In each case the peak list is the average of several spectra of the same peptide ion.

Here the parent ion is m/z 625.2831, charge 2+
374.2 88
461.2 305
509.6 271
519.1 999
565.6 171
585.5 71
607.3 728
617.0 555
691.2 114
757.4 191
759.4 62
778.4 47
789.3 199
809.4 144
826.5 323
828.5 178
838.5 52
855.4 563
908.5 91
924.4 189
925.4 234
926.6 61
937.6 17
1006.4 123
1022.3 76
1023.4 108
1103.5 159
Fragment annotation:
y3: 374.2
y4: 461.2
y7: 855.4
y8: 1022.3
b6: 789.3
b9: 1103.5
y7-H3PO4: 757.4
y7-NH3: 838.5
y8-H3PO4: 924.4
y9-H3PO4: 1023.4
b6-H3PO4: 691.2
b7-H3PO4: 778.4
Call: KVS(ph)S(ph)NLSNIK
Est. probability: 95%
Molecular formula: C46H86N14O22P2

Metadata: The biological material was derived from Plasmodium falciparum. The fragmentation method was CID. The fragment scans are low resolution (about ±0.5 m/z).